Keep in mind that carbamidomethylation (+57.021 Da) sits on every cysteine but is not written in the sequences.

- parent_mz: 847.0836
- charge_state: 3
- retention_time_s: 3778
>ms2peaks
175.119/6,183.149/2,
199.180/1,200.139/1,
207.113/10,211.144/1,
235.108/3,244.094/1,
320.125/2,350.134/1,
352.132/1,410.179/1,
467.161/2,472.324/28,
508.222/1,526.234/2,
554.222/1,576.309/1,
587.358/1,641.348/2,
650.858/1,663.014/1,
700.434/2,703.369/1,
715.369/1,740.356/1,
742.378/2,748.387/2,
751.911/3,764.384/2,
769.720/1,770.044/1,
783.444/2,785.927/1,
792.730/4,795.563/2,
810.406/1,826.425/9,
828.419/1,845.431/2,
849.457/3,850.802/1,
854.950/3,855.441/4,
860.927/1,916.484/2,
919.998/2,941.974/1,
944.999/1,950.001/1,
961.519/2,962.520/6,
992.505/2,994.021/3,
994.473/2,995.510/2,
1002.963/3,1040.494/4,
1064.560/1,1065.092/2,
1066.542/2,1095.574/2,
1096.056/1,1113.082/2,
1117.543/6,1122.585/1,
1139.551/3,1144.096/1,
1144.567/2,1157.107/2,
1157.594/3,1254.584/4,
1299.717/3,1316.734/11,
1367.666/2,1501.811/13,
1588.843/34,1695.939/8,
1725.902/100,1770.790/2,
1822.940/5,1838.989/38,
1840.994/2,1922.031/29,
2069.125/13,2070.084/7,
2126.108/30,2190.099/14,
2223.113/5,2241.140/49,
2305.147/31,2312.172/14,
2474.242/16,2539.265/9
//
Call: YADGFM(ox)IHSGQPTRDFIDIAIR (99%)
Chemical formula: C113H171N31O34S
Error: -1.4 ppm
Backbone bonds with an ion: 14 of 21
Protein: Small ribosomal subunit protein uS3 (RPS3, A0A1D8PSV5)
Protein positions: 153-174
Peak annotations:
1725.90,y15
2241.14,y20-CH4SO
1838.99,y16
1588.84,y14
2305.15,y20
2126.11,y19-CH4SO
1922.03,y17-CH4SO
472.32,y4
2190.10,y19
2312.17,y21-CH4SO
1501.81,y13
1316.73,y11
207.11,a2
962.52,y8
175.12,y1
792.73,y21(3+)
854.95,y15-NH3(2+)
235.11,b2
1299.72,y11-NH3
467.16,DGFM(ox) internal
1095.57,y19(2+)
320.13,DGF internal
1144.57,y20-NH3(2+)
920.00,y16(2+)
700.43,y6
785.93,y14-H2O(2+)
587.36,y5
352.13,GFM(ox) internal
350.13,b3
554.22,b5
410.18,HSGQ internal
244.09,ADG internal

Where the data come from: The sample derives from Candida albicans. Glass-bead lysis, then 12% SDS-PAGE with 8 gel fractions per lane and in-gel tryptic digestion. C18 nanoLC with a 92 min gradient on a Q Exactive, DDA top-10 HCD. Reinjections used exclusion lists of the most abundant peptides. Conditions of this sample: strain: T0; genotype: wild type; material: cells; medium: YPD; time: exponential phase (OD 1.0-1.5). Peptides were produced with trypsin as the protease. Instrument | Q Exactive.